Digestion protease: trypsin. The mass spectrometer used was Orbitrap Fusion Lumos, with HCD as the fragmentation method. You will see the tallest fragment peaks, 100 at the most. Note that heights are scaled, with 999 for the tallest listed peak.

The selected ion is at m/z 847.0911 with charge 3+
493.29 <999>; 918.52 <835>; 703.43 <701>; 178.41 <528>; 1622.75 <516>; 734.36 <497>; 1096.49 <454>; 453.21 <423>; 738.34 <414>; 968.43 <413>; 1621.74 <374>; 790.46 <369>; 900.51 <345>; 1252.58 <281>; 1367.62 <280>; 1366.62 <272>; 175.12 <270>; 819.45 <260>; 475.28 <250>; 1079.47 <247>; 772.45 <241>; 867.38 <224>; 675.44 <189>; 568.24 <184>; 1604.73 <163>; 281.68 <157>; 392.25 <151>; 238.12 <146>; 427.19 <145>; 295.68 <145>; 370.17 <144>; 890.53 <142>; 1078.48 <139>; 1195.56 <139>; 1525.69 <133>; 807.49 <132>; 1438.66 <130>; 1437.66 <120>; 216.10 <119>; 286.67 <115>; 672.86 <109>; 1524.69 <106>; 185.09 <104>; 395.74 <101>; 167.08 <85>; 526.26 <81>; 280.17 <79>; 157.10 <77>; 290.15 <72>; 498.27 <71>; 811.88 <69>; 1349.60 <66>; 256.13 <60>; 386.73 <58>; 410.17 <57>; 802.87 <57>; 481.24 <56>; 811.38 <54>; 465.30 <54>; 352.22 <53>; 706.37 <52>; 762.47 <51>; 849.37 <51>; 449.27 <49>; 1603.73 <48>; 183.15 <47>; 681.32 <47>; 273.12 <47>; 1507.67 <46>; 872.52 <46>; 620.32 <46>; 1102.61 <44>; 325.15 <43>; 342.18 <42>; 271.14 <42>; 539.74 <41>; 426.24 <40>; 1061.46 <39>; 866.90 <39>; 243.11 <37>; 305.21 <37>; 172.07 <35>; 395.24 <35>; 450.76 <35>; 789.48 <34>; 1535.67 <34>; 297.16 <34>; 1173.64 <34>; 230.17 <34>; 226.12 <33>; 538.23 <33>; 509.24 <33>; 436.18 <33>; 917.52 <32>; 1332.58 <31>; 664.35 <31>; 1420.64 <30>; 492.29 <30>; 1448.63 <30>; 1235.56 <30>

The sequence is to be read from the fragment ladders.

Precursor m/z 847.0911, charge 3+, neutral mass 2538.251 Da.

Here is the y series, read from the C-terminus and starting from water plus a proton (19.018):
y1 175.12: +156.10 = R
y2 290.15: +115.03 = D
y3 453.21: +163.06 = Y
y4 568.24: +115.03 = D
y5 681.32: +113.08 = L/I
y6 738.34: +57.02 = G
y7 867.38: +129.04 = E
y8 968.43: +101.05 = T
y9 1096.49: +128.06 = Q
y10 1195.56: +99.07 = V
y11 1252.58: +57.02 = G
y12 1366.62: +114.04 = N
y13 1437.66: +71.04 = A
y14 1524.69: +87.03 = S
y15 1621.74: +97.05 = P
From the last y ion up to MH+: 917.52 = an unassigned stretch

b ladder, read from the N-terminal end, beginning with a proton (1.007):
b1 392.25: +391.24 = S with the terminal +304.21
b2 493.29: +101.04 = T
b4 703.43: +210.14 = a gap, perhaps L/I + P
b5 790.46: +87.03 = S
b6 918.52: +128.06 = Q
b8 1102.61: +184.09 = a gap, perhaps P + S
b9 1173.64: +71.03 = A

What the steps support is [TMTpro]-ST<210.14>SQPSANGVQTEGLDYDR; they leave the rest open. L is written for L/I.

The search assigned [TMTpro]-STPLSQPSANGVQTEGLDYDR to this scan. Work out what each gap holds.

The gap of 210.14 is PL, calculated 210.137.
Calculated mass 2538.252 Da; observed 2538.251 Da.

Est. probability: 0.99
Matched peaks: b2 493.29; b6 918.52; b4 703.43; y15 13C 1622.75; y9 1096.49; y3 453.21; y6 738.34; y8 968.43; y15 1621.74; b5 790.46; b6-H2O 900.51; y11 1252.58; y12 13C 1367.62; y12 1366.62; y1 175.12; b2-H2O 475.28; y9-NH3 1079.47; b5-H2O 772.45; y7 867.38; a4 675.44; y4 568.24; y15-NH3 1604.73; b1 392.25; internal PSA-H2O 238.12; internal PSANG 427.19; internal PSAN 370.17; a6 890.53; y9-H2O 1078.48; y10 1195.56; y14 13C 1525.69; y13 13C 1438.66; y13 1437.66; internal SQ 216.10; y14 1524.69; internal PS 185.09; internal PS-H2O 167.08; internal PSANGV 526.26; internal GV 157.10; y2 290.15; y15++ 13C 811.88; y12-NH3 1349.60; internal PSA 256.13; y15-NH3++ 802.87; y15++ 811.38; a2 465.30; a5 762.47; y7-H2O 849.37; y15-H2O 1603.73; y5 681.32; y2-NH3 273.12; y14-NH3 1507.67; b8 1102.61; internal ANGV 342.18; internal NGV 271.14; y9-H2O++ 539.74; internal PLSQ 426.24; internal ANG 243.11; tag ion 305.21; internal NG 172.07; b9 1173.64; internal QP 226.12; y3-NH3 436.18; y13-NH3 1420.64; y11-NH3 1235.56